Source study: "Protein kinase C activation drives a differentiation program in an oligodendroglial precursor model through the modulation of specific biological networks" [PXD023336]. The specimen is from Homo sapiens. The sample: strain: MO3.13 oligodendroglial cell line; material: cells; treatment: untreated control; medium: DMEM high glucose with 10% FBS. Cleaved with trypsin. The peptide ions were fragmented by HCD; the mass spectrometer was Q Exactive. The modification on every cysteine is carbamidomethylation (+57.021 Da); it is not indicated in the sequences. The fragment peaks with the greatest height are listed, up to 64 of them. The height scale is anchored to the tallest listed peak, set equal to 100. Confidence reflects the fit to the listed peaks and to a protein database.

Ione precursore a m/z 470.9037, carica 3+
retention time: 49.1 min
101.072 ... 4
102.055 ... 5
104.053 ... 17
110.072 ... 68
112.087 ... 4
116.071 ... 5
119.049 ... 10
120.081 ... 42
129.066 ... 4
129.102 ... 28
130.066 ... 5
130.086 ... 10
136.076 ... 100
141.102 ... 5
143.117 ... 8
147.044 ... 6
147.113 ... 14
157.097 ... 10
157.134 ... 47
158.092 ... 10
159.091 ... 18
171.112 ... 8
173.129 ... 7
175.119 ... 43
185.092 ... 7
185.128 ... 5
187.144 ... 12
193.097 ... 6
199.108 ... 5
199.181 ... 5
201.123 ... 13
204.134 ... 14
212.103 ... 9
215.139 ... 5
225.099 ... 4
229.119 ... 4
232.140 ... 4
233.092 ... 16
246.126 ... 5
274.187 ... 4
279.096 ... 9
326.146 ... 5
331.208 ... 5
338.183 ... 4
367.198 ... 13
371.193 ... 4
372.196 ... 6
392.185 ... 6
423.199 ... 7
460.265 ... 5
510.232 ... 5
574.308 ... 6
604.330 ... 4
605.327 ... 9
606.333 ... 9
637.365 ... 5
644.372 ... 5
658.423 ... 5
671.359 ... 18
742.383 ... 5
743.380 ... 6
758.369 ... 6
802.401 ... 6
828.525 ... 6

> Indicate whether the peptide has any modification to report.
Negative.

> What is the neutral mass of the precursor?
Neutral mass = 3 × (m/z − 1.00728) = 1409.689 Da.

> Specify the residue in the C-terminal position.
The residue is arginine (R).

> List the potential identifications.
SPSTHVMPNWVR
ID confidence: high

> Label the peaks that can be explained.
M immonium at 104.05, H immonium at 110.07, R-NH3 immonium at 112.09, a2 at 157.10, y1-NH3 at 158.09, W immonium at 159.09, y1 at 175.12, b2 at 185.09, y2 at 274.19, int STH at 326.15, int THV at 338.18, int PSTH at 423.20, y3 at 460.27, b5 at 510.23, y4 at 574.31, y5 at 671.36, y6 at 802.40

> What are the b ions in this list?
b2 and b5.